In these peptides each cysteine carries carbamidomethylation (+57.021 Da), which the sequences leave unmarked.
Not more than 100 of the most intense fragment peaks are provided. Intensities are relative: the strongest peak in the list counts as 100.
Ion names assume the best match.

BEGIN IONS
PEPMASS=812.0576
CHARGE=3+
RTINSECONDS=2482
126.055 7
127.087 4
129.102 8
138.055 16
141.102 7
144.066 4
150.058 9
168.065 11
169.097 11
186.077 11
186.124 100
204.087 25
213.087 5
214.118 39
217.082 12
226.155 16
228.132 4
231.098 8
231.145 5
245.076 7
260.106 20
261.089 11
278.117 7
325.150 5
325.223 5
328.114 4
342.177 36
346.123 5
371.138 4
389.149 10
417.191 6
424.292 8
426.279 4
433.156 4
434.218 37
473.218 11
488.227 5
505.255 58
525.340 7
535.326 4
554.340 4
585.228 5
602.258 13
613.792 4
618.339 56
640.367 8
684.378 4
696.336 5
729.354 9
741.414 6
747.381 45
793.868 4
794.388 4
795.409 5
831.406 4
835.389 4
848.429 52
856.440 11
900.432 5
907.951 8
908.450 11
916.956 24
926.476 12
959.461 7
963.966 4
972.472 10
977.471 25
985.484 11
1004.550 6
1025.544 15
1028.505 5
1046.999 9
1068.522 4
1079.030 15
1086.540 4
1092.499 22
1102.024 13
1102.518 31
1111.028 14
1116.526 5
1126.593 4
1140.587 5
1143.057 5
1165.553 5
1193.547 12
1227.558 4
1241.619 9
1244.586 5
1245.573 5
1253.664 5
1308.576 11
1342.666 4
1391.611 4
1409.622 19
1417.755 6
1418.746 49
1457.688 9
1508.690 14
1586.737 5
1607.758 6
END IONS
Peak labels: 150.058 -> y1 +M, 278.117 -> y2 +Q, 434.218 -> y3 +R, 505.255 -> y4 +A, 618.339 -> y5 +L, 747.381 -> y6 +E, 848.429 -> y7 +T, 977.471 -> y8 +E, 1092.499 -> y9 +D, 1193.547 -> y10 +T, 1308.576 -> y11 +D, 1409.622 -> y12 +T, 1508.690 -> y13 +V, 1607.758 -> y14 +V, 916.956 -> y16++ +PK, 1046.999 -> y18++ +ME, 1111.028 -> y19++ +Q, 214.118 -> b2 +NV, 342.177 -> b3 +Q, 473.218 -> b4 +M, 602.258 -> b5 +E, 926.476 -> b8 +PKV, 1025.544 -> b9 +V, 1126.593 -> b10 +T, 1241.619 -> b11 +D, 1342.666 -> b12 +T, 1457.688 -> b13 +D, 729.354 -> b13++, 1586.737 -> b14 +E, 793.868 -> b14++, 1079.030 -> b19++, 1143.057 -> b20++ +Q, 260.106 -> y2-H2O, 261.089 -> y2-NH3, 417.191 -> y3-NH3, 488.227 -> y4-NH3, 831.406 -> y7-NH3, 959.461 -> y8-H2O, 1391.611 -> y12-H2O, 907.951 -> y16-H2O++, 972.472 -> y17-H2O++, 1102.024 -> y19-H2O++, 1102.518 -> y19-NH3++, 325.150 -> b3-NH3, 585.228 -> b5-NH3, 835.389 -> b15-H2O++, 186.124 -> a2, 213.087 -> int ET-H2O, 217.082 -> int TD, 226.155 -> int PK, 228.132 -> int VQ, 231.098 -> int ET, 245.076 -> int DE, 325.223 -> int PKV, 328.114 -> int TDE-H2O, 346.123 -> int TDE, 371.138 -> int QME-H2O, 389.149 -> int QME, 424.292 -> int PKVV, 433.156 -> int TDTD, 525.340 -> int PKVVT, 640.367 -> int PKVVTD, 908.450 -> y16-H2O++ isotope
Call: NVQMEPKVVTDTDETELARQM
How sure: firm
Other contenders: none in contention
Theoretical neutral mass: 2433.1516 Da; Precursor mass error: -0.2 ppm; Matched intensity: 77%; Backbone bonds with an ion: 18 of 20; Protein match: Eukaryotic translation initiation factor 2 subunit 1 (EIF2S1, P05198); Taxon: Homo sapiens; Order not shown by the fragments: N1-V2, P6-K7

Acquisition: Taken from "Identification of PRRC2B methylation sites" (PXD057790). Sample species: Homo sapiens. Sample conditions: strain: HEK 293T; extract: chymotrypsin digest. Protein digestion was performed with chymotrypsin. Tandem mass spectra were obtained on Q Exactive by means of HCD fragmentation.